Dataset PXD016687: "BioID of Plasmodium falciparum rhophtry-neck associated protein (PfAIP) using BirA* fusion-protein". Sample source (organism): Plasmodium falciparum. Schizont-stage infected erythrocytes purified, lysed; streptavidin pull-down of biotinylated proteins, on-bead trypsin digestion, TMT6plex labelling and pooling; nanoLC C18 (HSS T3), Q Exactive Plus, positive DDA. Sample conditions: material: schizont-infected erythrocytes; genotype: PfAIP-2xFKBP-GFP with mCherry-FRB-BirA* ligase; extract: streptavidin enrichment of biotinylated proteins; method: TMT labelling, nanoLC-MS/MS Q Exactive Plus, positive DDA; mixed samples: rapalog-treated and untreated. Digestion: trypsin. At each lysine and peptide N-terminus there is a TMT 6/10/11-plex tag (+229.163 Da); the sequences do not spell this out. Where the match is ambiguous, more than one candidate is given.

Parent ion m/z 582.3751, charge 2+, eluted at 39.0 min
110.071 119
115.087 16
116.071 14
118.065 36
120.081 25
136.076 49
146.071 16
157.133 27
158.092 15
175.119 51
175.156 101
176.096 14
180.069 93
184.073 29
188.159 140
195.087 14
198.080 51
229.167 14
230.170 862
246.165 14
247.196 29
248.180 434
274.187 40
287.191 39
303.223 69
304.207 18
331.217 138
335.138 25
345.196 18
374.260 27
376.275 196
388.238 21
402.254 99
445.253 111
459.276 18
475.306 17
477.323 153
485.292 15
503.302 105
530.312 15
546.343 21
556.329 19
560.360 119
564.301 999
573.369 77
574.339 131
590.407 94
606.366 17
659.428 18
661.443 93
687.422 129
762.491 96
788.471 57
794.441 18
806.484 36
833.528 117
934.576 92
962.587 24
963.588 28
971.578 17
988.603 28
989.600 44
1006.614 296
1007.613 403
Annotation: [(376.275, "y1 +K"), (477.323, "y2 +T"), (590.407, "y3 +L"), (661.443, "y4 +A"), (762.491, "y5 +T"), (833.528, "y6 +A"), (331.217, "b1 +T"), (402.254, "b2 +A"), (503.302, "b3 +T"), (574.339, "b4 +A"), (687.422, "b5 +L"), (788.471, "b6 +T"), (485.292, "b3-H2O"), (556.329, "b4-H2O"), (303.223, "a1"), (374.260, "a2"), (475.306, "a3"), (546.343, "a4"), (659.428, "a5"), (573.369, "parent-H2O^2"), (230.170, "intact tag")]
Assignment: TATALTK
Match confidence: 99%
Modifications: only the fixed ones | Molecular formula: C46[13C]8H96N10[15N]2O15 | Monoisotopic mass: 1162.7327 Da | Explained intensity: 40% | Bond coverage: 6 of 6 | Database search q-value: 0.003 | Protein match: Putative cAMP-dependent protein kinase regulatory subunit (pkar, Q8T323) | Protein's organism: Plasmodium falciparum | Specificity: one end was not made by the enzyme